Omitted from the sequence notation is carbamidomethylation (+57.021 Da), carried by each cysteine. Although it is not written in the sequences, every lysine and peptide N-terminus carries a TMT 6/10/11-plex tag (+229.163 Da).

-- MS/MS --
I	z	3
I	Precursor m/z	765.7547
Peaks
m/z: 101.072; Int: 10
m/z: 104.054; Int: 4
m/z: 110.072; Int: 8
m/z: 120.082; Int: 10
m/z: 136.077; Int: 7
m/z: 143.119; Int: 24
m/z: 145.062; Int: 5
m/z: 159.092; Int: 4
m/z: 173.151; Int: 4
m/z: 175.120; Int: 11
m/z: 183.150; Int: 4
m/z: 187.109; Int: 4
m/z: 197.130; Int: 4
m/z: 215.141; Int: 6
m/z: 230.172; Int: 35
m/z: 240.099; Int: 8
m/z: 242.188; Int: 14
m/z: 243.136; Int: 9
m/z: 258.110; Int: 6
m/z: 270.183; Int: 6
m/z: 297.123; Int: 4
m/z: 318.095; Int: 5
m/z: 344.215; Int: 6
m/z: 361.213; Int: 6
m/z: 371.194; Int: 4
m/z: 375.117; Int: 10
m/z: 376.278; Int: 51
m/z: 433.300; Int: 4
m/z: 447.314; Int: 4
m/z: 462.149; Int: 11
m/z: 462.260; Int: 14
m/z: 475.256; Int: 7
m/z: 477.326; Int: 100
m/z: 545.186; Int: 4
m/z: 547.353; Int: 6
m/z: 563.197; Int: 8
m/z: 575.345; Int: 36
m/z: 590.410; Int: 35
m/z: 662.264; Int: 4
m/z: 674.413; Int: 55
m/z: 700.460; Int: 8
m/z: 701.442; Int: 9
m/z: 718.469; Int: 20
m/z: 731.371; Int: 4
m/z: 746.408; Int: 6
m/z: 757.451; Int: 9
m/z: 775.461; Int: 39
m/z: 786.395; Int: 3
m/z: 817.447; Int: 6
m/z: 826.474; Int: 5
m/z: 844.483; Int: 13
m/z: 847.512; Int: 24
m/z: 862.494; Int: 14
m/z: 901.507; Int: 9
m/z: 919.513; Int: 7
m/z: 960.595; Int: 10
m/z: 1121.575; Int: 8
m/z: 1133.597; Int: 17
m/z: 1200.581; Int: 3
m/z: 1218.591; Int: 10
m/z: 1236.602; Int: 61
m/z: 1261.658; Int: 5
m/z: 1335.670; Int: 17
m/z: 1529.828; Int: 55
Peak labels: 101.072: imm. Q, 104.054: imm. M, 145.062: int SG, 197.130: int TI-H2O, 215.141: int TI, 230.172: tag ion, 240.099: int EQ-H2O, 243.136: int IE, 258.110: int EQ, 318.095: int SDD, 361.213: b1, 371.194: int IEQ, 375.117: int GSDD, 376.278: y1, 462.260: b2, 477.326: y2, 547.353: a3, 575.345: b3, 590.410: y3, 674.413: b4, 700.460: y4-H2O, 701.442: y4-NH3, 718.469: y4, 757.451: b5-H2O, 775.461: b5, 844.483: b6-H2O, 847.512: y5, 862.494: b6, 901.507: b7-H2O, 919.513: b7, 960.595: y6, 1121.575: b9, 1218.591: b10-H2O, 1236.602: b10, 1335.670: b11
Candidate: MTIVTSGSDDVIEQITK - confident
Modified residues: only the fixed ones; Monoisotopic mass: 2294.2445 Da; Precursor error: -1.0 ppm; Matched intensity: 73%; Cleavages seen: 15 of 16; Protein: Acetolactate synthase small subunit (ilvH, Q0KCU3); Location: 46-62

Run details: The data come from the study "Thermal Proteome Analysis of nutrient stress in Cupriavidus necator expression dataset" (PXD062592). Species: Cupriavidus necator H16. Proteins were cut into peptides with trypsin. Instrument: Q Exactive. The software merged each recognised isotope cluster into one peak at charge 1.